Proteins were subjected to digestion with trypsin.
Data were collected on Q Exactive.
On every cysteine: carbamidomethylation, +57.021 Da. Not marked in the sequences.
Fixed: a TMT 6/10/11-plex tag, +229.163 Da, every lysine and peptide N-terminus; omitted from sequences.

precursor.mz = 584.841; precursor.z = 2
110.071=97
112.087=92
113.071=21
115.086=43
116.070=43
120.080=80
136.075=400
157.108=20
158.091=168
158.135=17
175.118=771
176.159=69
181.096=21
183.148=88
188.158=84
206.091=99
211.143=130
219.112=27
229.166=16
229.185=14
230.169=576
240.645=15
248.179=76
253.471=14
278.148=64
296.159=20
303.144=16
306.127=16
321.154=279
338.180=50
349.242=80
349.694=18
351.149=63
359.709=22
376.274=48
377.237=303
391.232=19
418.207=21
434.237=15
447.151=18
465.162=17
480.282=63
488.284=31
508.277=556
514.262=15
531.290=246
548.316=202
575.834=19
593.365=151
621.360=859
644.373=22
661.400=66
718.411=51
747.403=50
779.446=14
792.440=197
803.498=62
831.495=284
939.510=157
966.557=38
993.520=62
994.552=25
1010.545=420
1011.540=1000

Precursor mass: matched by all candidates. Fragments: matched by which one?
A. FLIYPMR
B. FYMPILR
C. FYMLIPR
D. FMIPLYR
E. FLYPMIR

D, i.e. FMIPLYR. b and y ions matched: 4 for A, 4 for B, 4 for C, 11 for D and 4 for E.

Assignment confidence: 99%
Peak assignments:
112.087,Imm-R-NH3
120.080,Imm-F
136.075,Imm-Y
157.108,y(1)-H2O
158.091,y(1)-NH3
175.118,y(1)
183.148,int IP-CO
211.143,int IP
230.169,tag ion
321.154,y(2)-NH3
338.180,y(2)
349.242,a(1)
377.237,b(1)
434.237,y(3)-NH3
480.282,a(2)
508.277,b(2)
531.290,y(4)-NH3
548.316,y(4)
575.834,prec-H2O++
593.365,a(3)
621.360,b(3)
644.373,y(5)-NH3
661.400,y(5)
718.411,b(4)
792.440,y(6)
803.498,a(5)
831.495,b(5)
966.557,a(6)
994.552,b(6)